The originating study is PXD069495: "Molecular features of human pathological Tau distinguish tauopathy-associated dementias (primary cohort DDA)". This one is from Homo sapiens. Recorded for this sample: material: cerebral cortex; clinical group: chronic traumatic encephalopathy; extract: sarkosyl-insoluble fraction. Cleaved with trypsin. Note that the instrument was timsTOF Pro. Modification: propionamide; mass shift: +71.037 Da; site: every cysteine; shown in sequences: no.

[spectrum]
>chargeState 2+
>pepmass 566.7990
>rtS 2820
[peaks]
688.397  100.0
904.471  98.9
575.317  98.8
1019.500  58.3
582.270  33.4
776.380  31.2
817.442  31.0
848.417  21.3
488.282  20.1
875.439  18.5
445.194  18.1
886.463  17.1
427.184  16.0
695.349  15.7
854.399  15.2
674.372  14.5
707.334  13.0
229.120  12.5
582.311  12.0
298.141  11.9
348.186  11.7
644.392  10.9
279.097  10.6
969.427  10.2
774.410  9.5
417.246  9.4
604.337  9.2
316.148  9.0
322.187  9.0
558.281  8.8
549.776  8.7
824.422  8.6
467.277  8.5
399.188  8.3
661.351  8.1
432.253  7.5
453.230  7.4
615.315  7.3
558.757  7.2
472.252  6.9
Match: LDSELSALER [99%]
Mods: none; Monoisotopic mass: 1131.5772 Da; Error: +5.5 ppm; Explained intensity: 61%; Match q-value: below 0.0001; Source protein: RB1-inducible coiled-coil protein 1 (RB1CC1, Q8TDY2); Location: 1183-1192; Precursor neutral mass: 1131.583 Da
What each peak is: 229.12: b(2), 298.14: b(3)-H2O, 316.15: b(3), 417.25: y(3), 427.18: b(4)-H2O, 445.19: b(4), 488.28: y(4), 558.28: b(5), 575.32: y(5), 688.40: y(6), 817.44: y(7), 886.46: y(8)-H2O, 904.47: y(8), 1019.50: y(9)